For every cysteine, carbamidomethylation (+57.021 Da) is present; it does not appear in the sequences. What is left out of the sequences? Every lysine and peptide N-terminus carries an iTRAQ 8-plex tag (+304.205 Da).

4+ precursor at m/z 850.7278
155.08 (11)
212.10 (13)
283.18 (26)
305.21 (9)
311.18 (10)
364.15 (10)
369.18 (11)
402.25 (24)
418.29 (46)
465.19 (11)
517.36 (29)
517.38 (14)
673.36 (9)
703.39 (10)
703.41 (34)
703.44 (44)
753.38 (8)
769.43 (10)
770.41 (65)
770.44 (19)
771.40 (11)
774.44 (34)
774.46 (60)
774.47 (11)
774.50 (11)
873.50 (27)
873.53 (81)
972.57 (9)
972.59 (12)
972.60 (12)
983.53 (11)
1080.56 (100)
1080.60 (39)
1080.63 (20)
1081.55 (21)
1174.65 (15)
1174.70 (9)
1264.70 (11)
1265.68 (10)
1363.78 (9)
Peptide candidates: {"IVADAVVSDVADTTFDLVALPGGVPGVDNLR": 0.90}
Calculated mass: 3398.8240 Da
Error: +17.1 ppm
Share of listed intensity explained: 57%
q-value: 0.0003
Neutral mass: 3398.882 Da
Peak identities:
155.08  int(PG)
212.10  int(PGG)
305.21  tag ion
364.15  int(TFD)
369.18  int(PGVD)
402.25  y3+
418.29  b1+
517.36  b2+
673.36  y6+
703.44  b4+
753.38  y7-NH3+
770.41  y7+
774.47  b5+
873.53  b6+
972.60  b7+
983.53  y10+
1080.56  y11+
1174.65  b9+
1264.70  y13+
1363.78  y14+

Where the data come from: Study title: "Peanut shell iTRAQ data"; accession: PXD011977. Organism of origin: Arachis hypogaea. Recorded for this sample: run type: fraction series; material: shell; extract: high-pH reversed-phase peptide fraction; itraq channels: mixed treatment conditions. enzyme=trypsin. Measurements were performed with TripleTOF 5600 as the instrument.